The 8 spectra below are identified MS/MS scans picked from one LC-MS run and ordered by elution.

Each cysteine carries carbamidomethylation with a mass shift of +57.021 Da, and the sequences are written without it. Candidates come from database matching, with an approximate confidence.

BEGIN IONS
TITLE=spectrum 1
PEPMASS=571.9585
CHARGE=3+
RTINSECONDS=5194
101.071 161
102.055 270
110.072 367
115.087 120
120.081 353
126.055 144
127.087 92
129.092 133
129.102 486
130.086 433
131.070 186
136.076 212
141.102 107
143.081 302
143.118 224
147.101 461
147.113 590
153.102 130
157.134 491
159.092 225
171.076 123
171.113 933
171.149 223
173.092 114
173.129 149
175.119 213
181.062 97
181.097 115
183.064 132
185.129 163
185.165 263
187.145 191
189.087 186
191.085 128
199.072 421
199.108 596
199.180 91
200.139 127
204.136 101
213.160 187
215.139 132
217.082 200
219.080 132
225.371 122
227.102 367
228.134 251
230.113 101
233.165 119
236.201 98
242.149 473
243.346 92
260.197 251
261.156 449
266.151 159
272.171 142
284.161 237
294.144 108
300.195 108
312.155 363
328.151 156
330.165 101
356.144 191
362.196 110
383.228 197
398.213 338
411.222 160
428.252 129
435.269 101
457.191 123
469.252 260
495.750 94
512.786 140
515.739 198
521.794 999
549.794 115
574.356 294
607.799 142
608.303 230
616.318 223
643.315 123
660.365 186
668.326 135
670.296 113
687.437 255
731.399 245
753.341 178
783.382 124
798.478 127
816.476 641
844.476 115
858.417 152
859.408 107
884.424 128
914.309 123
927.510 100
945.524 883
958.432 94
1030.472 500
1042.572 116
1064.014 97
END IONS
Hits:
1. ESIVAAIGDNQFAHNK (99%)
Mods: none
Monoisotopic mass: 1712.8482 Da
Order not shown by the fragments: E1-S2, A6-I7, G8-D9, N10-Q11
Peak annotations: immonium Q = 101.071; a1 = 102.055; immonium H = 110.072; immonium F = 120.081; y1-H2O = 129.102; y1-NH3 = 130.086; y1 = 147.113; a2 = 189.087; b2-H2O = 199.072; b2 = 217.082; int VAA = 242.149; y2 = 261.156; b3-H2O = 312.155; b3 = 330.165; y3 = 398.213; b4-H2O = 411.222; y4 = 469.252; y9(2+) = 515.739; y11(2+) = 607.799; y5 = 616.318; y12(2+) = 643.315; y7 = 858.417; y9 = 1030.472
Probable co-eluting peptide: TPEELSNLIK [z=2] - b2 = 199.108; y2 = 260.197; b3 = 328.151; b4 = 457.191; y5 = 574.356; y6 = 687.437; y7 = 816.476; y8 = 945.524; y9 = 1042.572

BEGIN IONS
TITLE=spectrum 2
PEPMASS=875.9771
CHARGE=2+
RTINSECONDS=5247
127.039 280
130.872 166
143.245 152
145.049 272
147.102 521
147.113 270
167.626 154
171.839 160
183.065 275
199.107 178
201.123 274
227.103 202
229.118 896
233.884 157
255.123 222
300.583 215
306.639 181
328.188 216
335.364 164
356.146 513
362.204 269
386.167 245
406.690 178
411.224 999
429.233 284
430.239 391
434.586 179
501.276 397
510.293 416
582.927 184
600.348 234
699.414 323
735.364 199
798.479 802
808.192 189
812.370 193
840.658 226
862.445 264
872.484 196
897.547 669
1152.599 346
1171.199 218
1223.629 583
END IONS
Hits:
1. DLVTVAGGGAQHLAVAGSK (90%)
Mods: none
Monoisotopic mass: 1749.9373 Da
Order not shown by the fragments: D1-L2, G7-V15, A16-S18
Peak annotations: y1 = 147.113; a2 = 201.123; b2 = 229.118; b3 = 328.188; y4 = 362.204; b4-H2O = 411.224; b4 = 429.233; b5-H2O = 510.293; y13 = 1152.599; y14 = 1223.629

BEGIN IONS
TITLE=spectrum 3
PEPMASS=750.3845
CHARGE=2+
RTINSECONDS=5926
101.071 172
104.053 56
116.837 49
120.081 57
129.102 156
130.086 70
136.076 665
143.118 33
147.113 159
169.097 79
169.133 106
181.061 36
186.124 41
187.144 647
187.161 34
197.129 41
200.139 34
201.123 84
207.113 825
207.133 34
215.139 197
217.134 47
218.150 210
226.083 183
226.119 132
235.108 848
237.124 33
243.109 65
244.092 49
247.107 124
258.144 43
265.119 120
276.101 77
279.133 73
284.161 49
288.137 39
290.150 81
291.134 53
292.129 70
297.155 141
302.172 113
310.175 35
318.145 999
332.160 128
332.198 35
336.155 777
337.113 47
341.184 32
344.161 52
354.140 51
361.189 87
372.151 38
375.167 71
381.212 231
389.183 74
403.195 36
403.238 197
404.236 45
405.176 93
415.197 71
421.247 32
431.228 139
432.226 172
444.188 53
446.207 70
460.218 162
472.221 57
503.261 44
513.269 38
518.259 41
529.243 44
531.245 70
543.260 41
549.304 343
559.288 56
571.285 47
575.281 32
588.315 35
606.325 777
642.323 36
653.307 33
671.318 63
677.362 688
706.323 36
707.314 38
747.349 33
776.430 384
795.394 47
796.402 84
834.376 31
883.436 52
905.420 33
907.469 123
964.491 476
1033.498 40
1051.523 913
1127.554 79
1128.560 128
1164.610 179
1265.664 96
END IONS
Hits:
1. AYTISGMVAGPAYAK (90%)
Mods: none
Monoisotopic mass: 1498.7490 Da
Order not shown by the fragments: A1-Y2, P11-A12
Peak annotations: immonium M = 104.053; y1-H2O = 129.102; y1-NH3 = 130.086; immonium Y = 136.076; y1 = 147.113; int PA = 169.097; int TI-CO = 187.144; int TI-H2O = 197.129; y2-H2O = 200.139; y2-NH3 = 201.123; a2 = 207.113; int TI = 215.139; y2 = 218.150; int AGP = 226.119; b2 = 235.108; int YT-CO = 237.124; int YT-H2O = 247.107; int ISG = 258.144; int YT = 265.119; int SGM = 276.101; int TIS-H2O = 284.161; int GMV = 288.137; int AGPA = 297.155; int TIS = 302.172; b3-H2O = 318.145; int PAY = 332.160; b3 = 336.155; int SGMV = 375.167; y3 = 381.212; int ISGM = 389.183; int PAYA = 403.195; b4-H2O = 431.228; b5-H2O = 518.259; y5 = 549.304; b6-H2O = 575.281; y6 = 606.325; y7 = 677.362; b7-H2O = 706.323; y8 = 776.430; y9 = 907.469; y10 = 964.491; y11 = 1051.523; y12 = 1164.610; y13 = 1265.664

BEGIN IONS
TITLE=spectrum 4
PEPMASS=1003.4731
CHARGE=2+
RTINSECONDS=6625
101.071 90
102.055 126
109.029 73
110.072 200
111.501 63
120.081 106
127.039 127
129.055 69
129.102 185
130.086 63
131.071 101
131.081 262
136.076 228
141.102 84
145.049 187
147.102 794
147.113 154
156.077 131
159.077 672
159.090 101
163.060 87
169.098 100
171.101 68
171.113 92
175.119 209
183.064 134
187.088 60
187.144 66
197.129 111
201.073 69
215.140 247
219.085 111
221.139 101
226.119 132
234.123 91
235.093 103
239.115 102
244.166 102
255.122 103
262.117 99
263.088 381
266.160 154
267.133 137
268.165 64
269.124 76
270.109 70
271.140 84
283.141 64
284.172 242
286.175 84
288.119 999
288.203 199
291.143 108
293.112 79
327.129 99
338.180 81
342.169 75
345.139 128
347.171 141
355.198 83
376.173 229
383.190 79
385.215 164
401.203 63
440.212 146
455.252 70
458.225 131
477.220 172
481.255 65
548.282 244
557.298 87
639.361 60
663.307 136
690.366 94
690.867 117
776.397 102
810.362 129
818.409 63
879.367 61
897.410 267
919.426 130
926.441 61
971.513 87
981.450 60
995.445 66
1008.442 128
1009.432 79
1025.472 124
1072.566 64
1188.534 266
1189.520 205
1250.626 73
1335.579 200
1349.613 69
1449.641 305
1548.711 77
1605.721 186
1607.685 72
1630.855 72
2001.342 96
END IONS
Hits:
1. SAEIGVNFYQSFDYTHK (99%)
Mods: none
Monoisotopic mass: 2004.9218 Da
Order not shown by the fragments: S1-A2, N7-F8, S11-F12
Peak annotations: immonium Q = 101.071; immonium E = 102.055; immonium H = 110.072; immonium F = 120.081; y1-H2O = 129.102; y1-NH3 = 130.086; a2 = 131.081; immonium Y = 136.076; y1 = 147.113; b2 = 159.077; int IG = 171.113; int NF-CO = 234.123; int TH = 239.115; int NF = 262.117; y2-H2O = 266.160; b3-H2O = 270.109; int GVN = 271.140; y2 = 284.172; b3 = 288.119; b4-H2O = 383.190; y3 = 385.215; b4 = 401.203; b5-H2O = 440.212; b5 = 458.225; y4 = 548.282; b6 = 557.298; y5 = 663.307; b8 = 818.409; y7 = 897.410; y8-NH3 = 1008.442; y8 = 1025.472; y9 = 1188.534; y11 = 1449.641; y12 = 1548.711; y13 = 1605.721

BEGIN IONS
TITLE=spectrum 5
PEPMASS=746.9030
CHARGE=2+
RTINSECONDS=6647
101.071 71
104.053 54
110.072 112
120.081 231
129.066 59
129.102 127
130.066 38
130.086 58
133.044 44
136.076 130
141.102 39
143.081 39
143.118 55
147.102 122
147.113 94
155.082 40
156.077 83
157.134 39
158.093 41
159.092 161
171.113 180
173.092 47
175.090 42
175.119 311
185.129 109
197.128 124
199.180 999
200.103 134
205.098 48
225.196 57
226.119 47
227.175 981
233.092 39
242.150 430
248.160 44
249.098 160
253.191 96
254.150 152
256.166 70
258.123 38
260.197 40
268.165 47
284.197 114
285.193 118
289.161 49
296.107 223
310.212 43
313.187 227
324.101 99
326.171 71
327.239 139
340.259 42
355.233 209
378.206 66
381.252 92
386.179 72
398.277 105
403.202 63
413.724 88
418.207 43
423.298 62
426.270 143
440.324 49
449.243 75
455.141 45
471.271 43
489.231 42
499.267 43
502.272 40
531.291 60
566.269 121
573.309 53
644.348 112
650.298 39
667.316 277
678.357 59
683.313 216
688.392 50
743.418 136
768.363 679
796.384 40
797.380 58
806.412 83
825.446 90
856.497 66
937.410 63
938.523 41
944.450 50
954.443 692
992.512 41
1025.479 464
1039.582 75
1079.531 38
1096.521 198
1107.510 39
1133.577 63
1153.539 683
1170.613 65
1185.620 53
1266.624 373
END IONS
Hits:
1. LLLGAAWTTYNNR (99%)
Mods: none
Monoisotopic mass: 1491.7834 Da
Order not shown by the fragments: none
Peak annotations: int GA-CO = 101.071; int GA = 129.066; immonium Y = 136.076; int AA = 143.081; int LG-CO = 143.118; y1-NH3 = 158.093; immonium W = 159.092; int LG = 171.113; y1 = 175.119; a2 = 199.180; int GAA = 200.103; b2 = 227.175; int LGA = 242.150; int AW = 258.123; int LLG = 284.197; y2 = 289.161; int LGAA = 313.187; b3 = 340.259; int LLGA = 355.233; y3-NH3 = 386.179; y3 = 403.202; y4 = 566.269; y5 = 667.316; y6 = 768.363; y7-NH3 = 937.410; y7 = 954.443; y8 = 1025.479; y9 = 1096.521; y10 = 1153.539; y11 = 1266.624
Probable co-eluting peptide: CYMTLTTALTYR [z=2] - b2 = 324.101; b3 = 455.141; y7 = 825.446; y9 = 1039.582; y10 = 1170.613

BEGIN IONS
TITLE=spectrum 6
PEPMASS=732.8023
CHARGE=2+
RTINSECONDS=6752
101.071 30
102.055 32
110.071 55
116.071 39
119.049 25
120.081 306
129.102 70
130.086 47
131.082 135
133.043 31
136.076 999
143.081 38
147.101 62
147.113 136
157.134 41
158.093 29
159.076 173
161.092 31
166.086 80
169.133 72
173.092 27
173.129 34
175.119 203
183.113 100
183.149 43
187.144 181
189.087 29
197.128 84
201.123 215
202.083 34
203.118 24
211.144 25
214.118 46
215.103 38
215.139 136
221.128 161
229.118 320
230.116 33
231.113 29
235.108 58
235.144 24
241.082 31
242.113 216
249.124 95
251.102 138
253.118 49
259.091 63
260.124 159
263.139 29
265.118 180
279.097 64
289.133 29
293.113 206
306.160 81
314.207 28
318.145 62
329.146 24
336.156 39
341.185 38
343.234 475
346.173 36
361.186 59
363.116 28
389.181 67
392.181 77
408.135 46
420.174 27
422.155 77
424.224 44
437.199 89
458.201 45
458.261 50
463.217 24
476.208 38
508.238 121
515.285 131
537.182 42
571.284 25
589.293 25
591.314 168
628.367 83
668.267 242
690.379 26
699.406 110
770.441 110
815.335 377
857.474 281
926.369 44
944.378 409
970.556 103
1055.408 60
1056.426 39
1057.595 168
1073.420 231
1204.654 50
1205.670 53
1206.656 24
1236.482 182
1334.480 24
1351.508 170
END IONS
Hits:
1. IDYEEFCAMMR (99%)
Mods: only the fixed ones
Monoisotopic mass: 1463.5883 Da
Order not shown by the fragments: none
Peak annotations: immonium E = 102.055; immonium F = 120.081; immonium C(cam) = 133.043; immonium Y = 136.076; y1-NH3 = 158.093; y1 = 175.119; a2 = 201.123; b2 = 229.118; int EE-H2O = 241.082; int DY-CO = 251.102; int EE = 259.091; int YE-CO = 265.118; int DY = 279.097; y2-NH3 = 289.133; int YE = 293.113; y2 = 306.160; int CAM = 363.116; b3 = 392.181; y3-NH3 = 420.174; int YEE = 422.155; y3 = 437.199; y4 = 508.238; int DYEE = 537.182; y5 = 668.267; y6 = 815.335; y7-H2O = 926.369; y7 = 944.378; y8-H2O = 1055.408; y8 = 1073.420; y9 = 1236.482; y10-NH3 = 1334.480; y10 = 1351.508
Probable co-eluting peptide: SATFSLSAALGDPVK [z=2] - y1 = 147.113; b2 = 159.076; b3 = 260.124; y3 = 343.234; y4 = 458.261; y5 = 515.285; y6 = 628.367; y7 = 699.406; y8 = 770.441; y9 = 857.474; y10 = 970.556; y12 = 1204.654

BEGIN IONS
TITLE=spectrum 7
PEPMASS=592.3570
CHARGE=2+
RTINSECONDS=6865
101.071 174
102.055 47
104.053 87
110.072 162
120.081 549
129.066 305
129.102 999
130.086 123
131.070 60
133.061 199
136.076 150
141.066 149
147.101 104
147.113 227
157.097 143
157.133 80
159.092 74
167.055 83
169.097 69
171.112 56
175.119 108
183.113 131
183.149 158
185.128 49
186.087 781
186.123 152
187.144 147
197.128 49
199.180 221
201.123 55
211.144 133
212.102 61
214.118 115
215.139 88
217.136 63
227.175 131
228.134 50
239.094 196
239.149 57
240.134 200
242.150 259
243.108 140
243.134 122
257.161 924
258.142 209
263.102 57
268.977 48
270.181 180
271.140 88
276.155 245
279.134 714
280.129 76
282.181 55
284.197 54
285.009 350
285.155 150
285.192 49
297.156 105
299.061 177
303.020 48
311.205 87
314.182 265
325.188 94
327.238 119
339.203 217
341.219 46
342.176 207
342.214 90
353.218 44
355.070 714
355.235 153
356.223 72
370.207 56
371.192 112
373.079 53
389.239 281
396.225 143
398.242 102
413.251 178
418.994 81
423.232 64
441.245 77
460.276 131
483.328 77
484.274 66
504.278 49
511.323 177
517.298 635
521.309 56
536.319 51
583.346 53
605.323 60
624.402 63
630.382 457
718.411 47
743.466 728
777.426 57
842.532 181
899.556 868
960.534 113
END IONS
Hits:
1. AGGVGVLLGALEK (99%)
Mods: none
Monoisotopic mass: 1182.6972 Da
Order not shown by the fragments: A1-G2
Peak annotations: a2 = 101.071; immonium E = 102.055; b2 = 129.066; y1-H2O = 129.102; y1-NH3 = 130.086; y1 = 147.113; b3 = 186.087; int GGV = 214.118; int LGA = 242.150; a4 = 257.161; y2-H2O = 258.142; int GVL = 270.181; int GGVG = 271.140; y2 = 276.155; int LLG = 284.197; b4 = 285.155; a5 = 314.182; b5 = 342.176; int LLGA = 355.235; int GALE = 371.192; y3 = 389.239; a6 = 413.251; b6-H2O = 423.232; b6 = 441.245; y4 = 460.276; y5 = 517.298; b7-H2O = 536.319; precursor-H2O(2+) = 583.346; y6 = 630.382; y7 = 743.466; y8 = 842.532; y9 = 899.556

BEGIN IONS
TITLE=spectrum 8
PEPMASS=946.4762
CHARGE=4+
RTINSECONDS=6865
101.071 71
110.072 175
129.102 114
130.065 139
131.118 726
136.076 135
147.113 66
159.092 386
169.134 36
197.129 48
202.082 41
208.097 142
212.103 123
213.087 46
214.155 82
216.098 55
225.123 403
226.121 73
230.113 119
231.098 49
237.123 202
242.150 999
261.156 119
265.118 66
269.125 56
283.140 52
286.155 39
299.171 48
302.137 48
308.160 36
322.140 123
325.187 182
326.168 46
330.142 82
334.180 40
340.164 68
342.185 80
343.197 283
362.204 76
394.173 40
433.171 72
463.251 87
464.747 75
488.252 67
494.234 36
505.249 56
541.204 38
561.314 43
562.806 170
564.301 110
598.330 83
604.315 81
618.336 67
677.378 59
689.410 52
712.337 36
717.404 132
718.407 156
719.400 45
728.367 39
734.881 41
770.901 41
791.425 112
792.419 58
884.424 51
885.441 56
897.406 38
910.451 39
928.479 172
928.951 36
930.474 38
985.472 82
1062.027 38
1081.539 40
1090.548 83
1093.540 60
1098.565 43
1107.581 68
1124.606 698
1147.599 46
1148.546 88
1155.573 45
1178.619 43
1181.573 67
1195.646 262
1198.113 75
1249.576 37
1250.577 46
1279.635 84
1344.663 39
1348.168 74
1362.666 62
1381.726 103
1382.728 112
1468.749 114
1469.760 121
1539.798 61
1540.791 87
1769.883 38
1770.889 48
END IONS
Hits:
1. LQTYGLADNIHYTIGPNAATEASWAPVHNLTTTNK (99%)
Mods: none
Monoisotopic mass: 3781.8700 Da
Order not shown by the fragments: L1-Q2, Y4-I14, P16-A19, T20-E21, P26-V27
Peak annotations: immonium Q = 101.071; immonium H = 110.072; y1-H2O = 129.102; immonium Y = 136.076; y1 = 147.113; immonium W = 159.092; int PV-CO = 169.134; int PV = 197.129; int PN = 212.103; int TE-H2O = 213.087; a2 = 214.155; int TN = 216.098; b2-NH3 = 225.123; int QT = 230.113; int TE = 231.098; int TY-CO = 237.123; b2 = 242.150; y2 = 261.156; int TY = 265.118; int GPN = 269.125; int PNA = 283.140; int ATE = 302.137; int TYG = 322.140; b3-H2O = 325.187; b3-NH3 = 326.168; int GPNA = 340.164; b3 = 343.197; y3 = 362.204; y4 = 463.251; y8(2+) = 464.747; b4-H2O = 488.252; int PVHNL = 561.314; y10(2+) = 562.806; y5 = 564.301; y11(2+) = 598.330; y6 = 677.378; y13(2+) = 734.881; y7 = 791.425; y16(2+) = 885.441; y8 = 928.479; y20(2+) = 1062.027; y21-H2O(2+) = 1081.539; y21(2+) = 1090.548; y10-NH3 = 1107.581; y10 = 1124.606; y11-NH3 = 1178.619; y11 = 1195.646; y12 = 1381.726; y12 M+1 = 1382.728; y13 = 1468.749; y13 M+1 = 1469.760; y14 = 1539.798; y14 M+1 = 1540.791; y16 = 1769.883; y16 M+1 = 1770.889

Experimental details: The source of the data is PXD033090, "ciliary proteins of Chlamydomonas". Source species: Chlamydomonas reinhardtii. Cilia isolated by pH shock deciliation and sucrose gradient; RIPA lysis, acetone precipitation, reduction/alkylation, trypsin digestion in SDC; nano-LC C18 (EASY-nLC1200) on Q Exactive HF-X, DDA top 20 HCD; label-free quantification. Sample conditions: strain: 21gr (CC-1690, mt+); genotype: wild type; material: cilia. The peptides come from proteins digested with trypsin. MS2 fragmentation method: HCD.